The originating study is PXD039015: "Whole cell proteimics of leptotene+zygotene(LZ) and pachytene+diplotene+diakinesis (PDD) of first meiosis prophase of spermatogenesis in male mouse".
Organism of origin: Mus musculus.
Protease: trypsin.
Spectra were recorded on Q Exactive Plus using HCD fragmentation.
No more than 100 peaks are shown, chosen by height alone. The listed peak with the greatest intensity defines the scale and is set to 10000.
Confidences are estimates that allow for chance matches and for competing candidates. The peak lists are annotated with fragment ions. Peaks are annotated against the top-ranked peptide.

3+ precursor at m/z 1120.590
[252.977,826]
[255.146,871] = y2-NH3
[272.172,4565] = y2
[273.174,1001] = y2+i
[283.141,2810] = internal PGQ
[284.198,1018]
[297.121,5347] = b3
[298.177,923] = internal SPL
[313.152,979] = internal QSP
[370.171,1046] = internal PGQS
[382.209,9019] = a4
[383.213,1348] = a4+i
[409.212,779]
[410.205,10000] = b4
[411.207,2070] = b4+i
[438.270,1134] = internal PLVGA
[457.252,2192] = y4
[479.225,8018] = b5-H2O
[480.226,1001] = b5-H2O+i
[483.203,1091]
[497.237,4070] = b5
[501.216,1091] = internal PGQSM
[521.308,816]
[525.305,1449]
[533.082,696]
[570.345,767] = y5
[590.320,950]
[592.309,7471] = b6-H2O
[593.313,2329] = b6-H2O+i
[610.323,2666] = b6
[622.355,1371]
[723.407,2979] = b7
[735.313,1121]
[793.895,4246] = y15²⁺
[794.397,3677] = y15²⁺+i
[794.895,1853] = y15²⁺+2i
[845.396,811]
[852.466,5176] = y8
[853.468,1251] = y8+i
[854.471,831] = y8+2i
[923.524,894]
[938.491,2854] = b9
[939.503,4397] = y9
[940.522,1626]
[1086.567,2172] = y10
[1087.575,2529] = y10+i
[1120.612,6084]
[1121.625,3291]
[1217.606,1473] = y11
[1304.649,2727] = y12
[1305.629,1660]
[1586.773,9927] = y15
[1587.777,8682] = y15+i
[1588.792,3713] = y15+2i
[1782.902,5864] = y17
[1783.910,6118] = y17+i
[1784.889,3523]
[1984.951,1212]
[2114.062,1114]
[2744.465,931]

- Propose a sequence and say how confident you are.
  (pyro)-QANISLLQSPLVGATTPVPGQSMFSPANIGQPR
Assignment confidence: high, 99%
Could also be: none

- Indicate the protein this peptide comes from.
  Nucleoporin NUP35 (Nup35, Q8R4R6), residues 113 to 145.

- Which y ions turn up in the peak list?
  y2, y4, y5, y8, y9, y10, y11, y12, y15 and y17.

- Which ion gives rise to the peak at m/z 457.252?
  Assignment for m/z 457.252: y4, i.e. the last 4 residues (GQPR), charge 1+.